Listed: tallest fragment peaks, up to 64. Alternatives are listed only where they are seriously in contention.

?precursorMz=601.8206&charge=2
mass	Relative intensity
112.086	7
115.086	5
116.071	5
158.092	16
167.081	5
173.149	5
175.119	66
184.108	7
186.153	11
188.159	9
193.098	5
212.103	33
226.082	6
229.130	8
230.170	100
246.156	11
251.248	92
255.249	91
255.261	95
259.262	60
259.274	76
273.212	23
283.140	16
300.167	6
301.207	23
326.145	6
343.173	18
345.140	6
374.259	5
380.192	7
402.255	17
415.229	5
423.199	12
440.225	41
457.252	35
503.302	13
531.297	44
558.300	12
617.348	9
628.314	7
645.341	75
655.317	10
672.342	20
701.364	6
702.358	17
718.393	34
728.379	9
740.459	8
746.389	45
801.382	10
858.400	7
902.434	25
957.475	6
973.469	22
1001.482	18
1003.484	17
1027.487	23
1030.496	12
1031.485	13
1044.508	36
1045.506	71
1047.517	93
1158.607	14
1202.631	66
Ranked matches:
1. (+229.16)-ATENTPNAR [confident]
Modifications: a TMT 6/10/11-plex tag on the N-terminus
Elemental formula: C46[13C]4H84N15[15N]O18
Calculated monoisotopic mass: 1201.6254 Da
Precursor mass error: +1.0 ppm
Intensity explained: 46%
Backbone bonds with an ion: 7 of 8
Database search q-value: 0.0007
From protein: Protocadherin Fat 4 (MGAL_10B063064, A0A8B6DLH2)
Species: Mytilus galloprovincialis
Measured neutral mass: 1201.627 Da
Assigned peaks:
* 175.12 = y(1)
* 246.16 = y(2)
* 457.25 = y(4)
* 229.13 = y(4)++
* 558.30 = y(5)
* 672.34 = y(6)
* 801.38 = y(7)
* 902.43 = y(8)
* 301.21 = b(1)
* 402.26 = b(2)
* 531.30 = b(3)
* 645.34 = b(4)
* 746.39 = b(5)
* 957.48 = b(7)
* 158.09 = y(1)-NH3
* 343.17 = y(3)-NH3
* 440.23 = y(4)-NH3
* 655.32 = y(6)-NH3
* 628.31 = b(4)-NH3
* 728.38 = b(5)-H2O
* 273.21 = a(1)
* 374.26 = a(2)
* 503.30 = a(3)
* 617.35 = a(4)
* 718.39 = a(5)
* 1202.63 = prec
* 283.14 = internal PNA
* 345.14 = internal TEN
* 112.09 = imm. R-NH3
* 230.17 = cleaved tag

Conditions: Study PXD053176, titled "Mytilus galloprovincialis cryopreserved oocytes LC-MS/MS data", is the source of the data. Biological source: Mytilus galloprovincialis. Conditions of this sample: material: oocytes; multiplexed conditions: seawater control, DMSO 1.5 M, ethylene glycol 1.5 M, each cryoprotectant with flash freezing or monitored slow freezing; fraction: 1. Proteolysis: trypsin. Instrument = LTQ Orbitrap Elite.